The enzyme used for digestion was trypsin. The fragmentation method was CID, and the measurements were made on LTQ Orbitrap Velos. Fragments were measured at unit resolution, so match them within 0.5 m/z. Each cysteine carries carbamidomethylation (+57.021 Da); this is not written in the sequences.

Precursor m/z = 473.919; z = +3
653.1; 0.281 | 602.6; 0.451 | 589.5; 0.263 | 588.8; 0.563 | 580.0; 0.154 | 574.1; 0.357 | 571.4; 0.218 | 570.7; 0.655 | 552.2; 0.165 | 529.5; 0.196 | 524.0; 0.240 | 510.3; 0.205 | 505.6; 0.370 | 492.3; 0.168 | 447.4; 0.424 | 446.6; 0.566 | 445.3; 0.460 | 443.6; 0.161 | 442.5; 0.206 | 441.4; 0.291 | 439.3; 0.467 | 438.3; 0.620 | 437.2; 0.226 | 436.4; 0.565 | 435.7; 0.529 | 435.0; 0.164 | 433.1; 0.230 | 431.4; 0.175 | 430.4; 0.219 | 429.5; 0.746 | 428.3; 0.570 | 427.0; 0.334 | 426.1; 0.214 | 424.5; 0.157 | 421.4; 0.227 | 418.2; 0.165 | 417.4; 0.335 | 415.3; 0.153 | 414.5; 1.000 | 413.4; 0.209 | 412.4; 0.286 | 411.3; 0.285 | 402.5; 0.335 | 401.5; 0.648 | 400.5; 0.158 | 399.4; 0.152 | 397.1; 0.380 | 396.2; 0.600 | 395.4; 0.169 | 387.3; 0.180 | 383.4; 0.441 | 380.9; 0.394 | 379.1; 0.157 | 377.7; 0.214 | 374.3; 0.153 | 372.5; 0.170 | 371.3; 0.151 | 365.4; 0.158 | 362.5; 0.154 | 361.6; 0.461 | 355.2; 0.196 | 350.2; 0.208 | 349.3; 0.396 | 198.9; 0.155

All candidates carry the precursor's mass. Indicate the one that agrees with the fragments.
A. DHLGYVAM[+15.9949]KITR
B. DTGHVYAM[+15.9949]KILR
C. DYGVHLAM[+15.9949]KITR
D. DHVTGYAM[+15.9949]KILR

Answer: B

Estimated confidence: 99%
Assigned peaks:
y3	401.5
b8^2	446.6
y10^2	602.6
y8^2	505.6
y9^2	574.1
y11^2	653.1
b9^2 or b5	510.3
y4	529.5
y6^2	374.3